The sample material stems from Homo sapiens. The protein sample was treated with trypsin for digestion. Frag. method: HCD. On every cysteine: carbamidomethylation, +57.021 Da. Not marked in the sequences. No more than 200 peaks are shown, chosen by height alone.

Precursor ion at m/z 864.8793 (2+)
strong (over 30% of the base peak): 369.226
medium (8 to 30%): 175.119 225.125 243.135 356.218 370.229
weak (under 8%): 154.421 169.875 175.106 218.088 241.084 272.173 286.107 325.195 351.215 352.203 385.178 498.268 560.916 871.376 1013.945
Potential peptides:
#1 (+42.01)-SILEEDEEDEEPPR	99%
Mods: acetylation on the N-terminus; Molecular formula: C71H109N17O33; Bond coverage: 7 of 13; Source protein: PWWP domain-containing DNA repair factor 3A (PWWP3A, Q2TAK8); Protein positions: 386-399; Precursor neutral mass: 1727.744 Da; Order not shown by the fragments: S1-I2, E4-E7, E8-E10
Ion assignments:
y3 369.23
b2 243.14
b2-H2O 225.13
y1 175.12
y3 M+1 370.23
b3 356.22
y4 498.27
y7 871.38
y3-NH3 352.20
y3-H2O 351.22
y2 272.17